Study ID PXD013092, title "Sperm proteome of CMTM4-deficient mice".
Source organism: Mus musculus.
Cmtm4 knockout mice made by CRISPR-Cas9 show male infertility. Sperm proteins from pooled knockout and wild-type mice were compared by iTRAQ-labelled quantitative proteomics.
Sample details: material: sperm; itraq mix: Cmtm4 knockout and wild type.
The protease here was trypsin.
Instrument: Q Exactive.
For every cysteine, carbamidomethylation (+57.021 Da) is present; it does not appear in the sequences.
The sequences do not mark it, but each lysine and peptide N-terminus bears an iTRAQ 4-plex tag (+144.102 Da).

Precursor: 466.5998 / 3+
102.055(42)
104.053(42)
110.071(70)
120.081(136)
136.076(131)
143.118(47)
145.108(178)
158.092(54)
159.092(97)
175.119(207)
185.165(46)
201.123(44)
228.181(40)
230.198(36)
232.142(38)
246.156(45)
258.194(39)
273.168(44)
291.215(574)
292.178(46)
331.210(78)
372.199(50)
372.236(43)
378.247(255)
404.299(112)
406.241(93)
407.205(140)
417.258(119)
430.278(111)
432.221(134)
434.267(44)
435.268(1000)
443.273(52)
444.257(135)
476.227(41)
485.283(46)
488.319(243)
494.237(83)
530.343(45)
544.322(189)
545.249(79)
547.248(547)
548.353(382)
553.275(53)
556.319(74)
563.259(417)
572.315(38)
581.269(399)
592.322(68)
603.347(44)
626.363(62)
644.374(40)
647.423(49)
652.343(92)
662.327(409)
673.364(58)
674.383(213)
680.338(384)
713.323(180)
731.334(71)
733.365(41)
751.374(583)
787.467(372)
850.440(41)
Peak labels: y3 at 435.268 | b6 at 751.374 | y1 at 291.215 | b4-H2O at 563.259 | b5-H2O at 662.327 | b4 at 581.269 | b5 at 680.338 | y4 at 548.353 | y2 at 378.247 | tag ion at 145.108 | b2 at 407.205 | imm F at 120.081 | y3-H2O at 417.258 | a5 at 652.343 | b3 at 494.237 | a4 at 553.275 | y5 at 647.423 | b1 at 292.178 | y4-H2O at 530.343 | b7 at 850.440 | b3-H2O at 476.227 | b6-H2O at 733.365
Hits:
1. FDSSVAVLGSK (0.99)
Modifications: only the fixed ones
Molecular formula: C57[13C]6H104N14[15N]2O19
Calculated monoisotopic mass: 1396.7806 Da
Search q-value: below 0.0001
Protein match: E3 ubiquitin-protein ligase TRIM69 (Trim69, Q80X56)
Protein positions: 362-372
Taxon: Mus musculus
Neutral mass: 1396.778 Da
Stretches of unproven order: none